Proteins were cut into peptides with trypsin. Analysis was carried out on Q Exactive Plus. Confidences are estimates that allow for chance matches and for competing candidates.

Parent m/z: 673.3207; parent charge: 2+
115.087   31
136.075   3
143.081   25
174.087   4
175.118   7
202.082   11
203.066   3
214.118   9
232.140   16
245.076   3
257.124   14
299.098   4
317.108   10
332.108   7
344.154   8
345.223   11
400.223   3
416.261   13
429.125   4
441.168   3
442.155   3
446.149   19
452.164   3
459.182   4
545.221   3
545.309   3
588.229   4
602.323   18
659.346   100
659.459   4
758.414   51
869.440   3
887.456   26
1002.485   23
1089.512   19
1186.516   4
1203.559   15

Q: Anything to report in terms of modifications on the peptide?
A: Yes, it carries carbamylation on the N-terminus.

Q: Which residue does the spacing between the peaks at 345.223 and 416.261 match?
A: The interval measures 71.038 and matches alanine (A), residue mass 71.037.

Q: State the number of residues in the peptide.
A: Its length is 13 residues.

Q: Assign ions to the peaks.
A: y(1) +R = 175.12, y(2) +G = 232.14, y(3) +L = 345.22, y(4) +A = 416.26, y(6) +GE = 602.32, y(7) +G = 659.35, y(8) +V = 758.41, y(9) +E = 887.46, y(10) +D = 1002.49, y(11) +S = 1089.51, y(12) +N = 1203.56, b(1) +[Carbamyl]-V = 143.08, b(2) +N = 257.12, b(3) +S = 344.15, b(4) +D = 459.18, b(5) +E = 588.23, y(9)-H2O = 869.44, b(4)-H2O = 441.17, b(4)-NH3 = 442.16, a(1) = 115.09, internal NS-CO = 174.09, internal NS = 202.08, internal SD = 203.07, internal VGG = 214.12, internal DE = 245.08, internal NSD-H2O = 299.10, internal NSD = 317.11, internal SDE = 332.11, internal NSDE = 446.15

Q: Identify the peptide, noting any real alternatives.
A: [Carbamyl]-VNSDEVGGEALGR, probability 0.85

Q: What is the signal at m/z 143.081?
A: What appears at m/z 143.081 is b(1), namely the first residue (V), charge 1+.

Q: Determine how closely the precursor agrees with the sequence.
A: Calculation gives m/z 673.3208, hence an error of -0.1 ppm.